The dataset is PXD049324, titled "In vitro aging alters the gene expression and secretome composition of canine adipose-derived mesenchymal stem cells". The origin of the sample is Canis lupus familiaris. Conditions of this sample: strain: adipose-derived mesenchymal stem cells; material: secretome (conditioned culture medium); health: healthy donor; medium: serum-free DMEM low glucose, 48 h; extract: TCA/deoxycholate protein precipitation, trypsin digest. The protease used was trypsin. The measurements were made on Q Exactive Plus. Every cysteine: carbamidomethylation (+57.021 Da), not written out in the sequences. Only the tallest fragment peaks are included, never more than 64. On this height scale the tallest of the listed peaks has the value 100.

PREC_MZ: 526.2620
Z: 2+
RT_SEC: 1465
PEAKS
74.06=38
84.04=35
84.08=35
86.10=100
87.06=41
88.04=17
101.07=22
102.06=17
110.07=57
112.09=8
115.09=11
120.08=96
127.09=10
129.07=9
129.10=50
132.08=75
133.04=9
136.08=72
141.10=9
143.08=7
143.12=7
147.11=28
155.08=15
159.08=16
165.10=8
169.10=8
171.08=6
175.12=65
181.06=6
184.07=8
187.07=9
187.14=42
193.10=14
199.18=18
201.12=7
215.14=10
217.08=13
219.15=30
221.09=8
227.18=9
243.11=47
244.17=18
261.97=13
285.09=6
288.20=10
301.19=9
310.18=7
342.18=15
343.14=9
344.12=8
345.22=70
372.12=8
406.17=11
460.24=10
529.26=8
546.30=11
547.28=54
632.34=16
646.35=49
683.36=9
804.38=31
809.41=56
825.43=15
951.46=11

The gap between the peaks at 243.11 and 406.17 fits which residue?
Difference 163.06, in line with tyrosine (Y) (residue mass 163.06).

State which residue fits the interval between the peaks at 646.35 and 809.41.
Observed 163.06, residue mass 163.06, matched to tyrosine (Y).

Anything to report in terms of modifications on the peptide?
Modifications to report: none.

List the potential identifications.
NQYVSDGLR
Confidence: 99%

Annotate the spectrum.
175.12 -> y1+ | 288.20 -> y2+ | 345.22 -> y3+ | 547.28 -> y5+ | 646.35 -> y6+ | 809.41 -> y7+ | 243.11 -> b2+ | 406.17 -> b3+ | 87.06 -> a1+ | 84.04 -> immonium Q-NH3 | 86.10 -> immonium L/I | 88.04 -> immonium D | 101.07 -> immonium Q | 112.09 -> immonium R-NH3 | 136.08 -> immonium Y